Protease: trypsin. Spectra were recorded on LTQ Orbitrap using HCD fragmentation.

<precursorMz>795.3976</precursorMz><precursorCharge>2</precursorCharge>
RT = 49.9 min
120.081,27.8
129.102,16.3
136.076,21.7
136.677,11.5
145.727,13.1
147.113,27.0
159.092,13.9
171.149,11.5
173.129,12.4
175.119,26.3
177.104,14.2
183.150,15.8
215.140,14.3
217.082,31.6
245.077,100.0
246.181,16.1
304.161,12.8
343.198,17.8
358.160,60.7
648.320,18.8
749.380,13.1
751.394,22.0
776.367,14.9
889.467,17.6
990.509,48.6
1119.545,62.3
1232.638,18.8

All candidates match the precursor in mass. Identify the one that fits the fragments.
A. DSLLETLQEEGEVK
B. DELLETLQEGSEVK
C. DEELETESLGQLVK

DELLETLQEGSEVK, listed as B. Tally of matched b and y ions: 2 for A, 9 for B and 3 for C.

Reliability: very high, 99%
Peak labels: 129.102 = y1-H2O, 147.113 = y1, 215.140 = internal-TL, 217.082 = a2, 245.077 = b2, 246.181 = y2, 343.198 = internal-TLQ, 358.160 = b3, 648.320 = y6, 889.467 = y8, 990.509 = y9, 1119.545 = y10, 1232.638 = y11